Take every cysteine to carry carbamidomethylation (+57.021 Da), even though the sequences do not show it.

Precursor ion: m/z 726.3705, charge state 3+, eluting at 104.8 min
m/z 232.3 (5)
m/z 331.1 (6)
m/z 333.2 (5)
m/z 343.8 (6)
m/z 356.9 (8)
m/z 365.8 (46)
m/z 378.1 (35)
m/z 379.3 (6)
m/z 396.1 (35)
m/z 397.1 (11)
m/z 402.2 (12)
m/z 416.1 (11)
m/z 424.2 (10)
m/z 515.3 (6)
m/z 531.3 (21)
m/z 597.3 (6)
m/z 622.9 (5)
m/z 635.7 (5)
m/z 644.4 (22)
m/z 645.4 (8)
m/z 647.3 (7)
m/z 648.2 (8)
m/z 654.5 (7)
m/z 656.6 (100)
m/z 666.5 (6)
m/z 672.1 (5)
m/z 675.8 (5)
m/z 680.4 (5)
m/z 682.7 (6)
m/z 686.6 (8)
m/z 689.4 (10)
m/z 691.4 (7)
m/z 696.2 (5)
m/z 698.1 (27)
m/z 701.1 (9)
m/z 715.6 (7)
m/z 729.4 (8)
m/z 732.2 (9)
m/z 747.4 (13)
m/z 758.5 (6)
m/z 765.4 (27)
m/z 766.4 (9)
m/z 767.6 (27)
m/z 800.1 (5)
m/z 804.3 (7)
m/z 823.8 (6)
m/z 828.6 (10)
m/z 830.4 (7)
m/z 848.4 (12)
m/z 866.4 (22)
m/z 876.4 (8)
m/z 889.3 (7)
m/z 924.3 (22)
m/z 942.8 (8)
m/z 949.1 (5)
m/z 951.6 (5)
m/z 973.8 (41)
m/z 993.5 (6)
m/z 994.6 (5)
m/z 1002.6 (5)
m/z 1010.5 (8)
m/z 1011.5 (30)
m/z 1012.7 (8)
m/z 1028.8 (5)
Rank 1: WASSFSVTPGTNNLALEAVGR
Estimated probability: 0.99
Formula: C96H149N27O31
Calculated mass: 2176.0913 Da
Error: -0.7 ppm
Matched intensity: 49%
Cleavages seen: 10 of 20
Protein match: Cochlin (COCH, O42163)
Organism: Gallus gallus
Measured neutral mass: 2176.090 Da
Fragment assignments: 232.3 = y2; 331.1 = y3; 402.2 = y4; 531.3 = y5; 644.4 = y6; 715.6 = y7; 828.6 = y8; 656.6 = y13^2; 800.1 = y16^2; 765.4 = b7; 866.4 = b8; 732.2 = b14^2; 767.6 = b15^2; 924.3 = b18^2; 973.8 = b19^2; 698.1 = y14-18^2; 848.4 = b8-18; 747.4 = b7-18 or y15-18^2; 645.4 = y6+i; 766.4 = b7+i

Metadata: Taxon: Gallus gallus. Enzyme used for proteolysis: trypsin. Instrument for these spectra: LTQ Orbitrap Velos. MS2 resolution: low (0.5 m/z tolerance).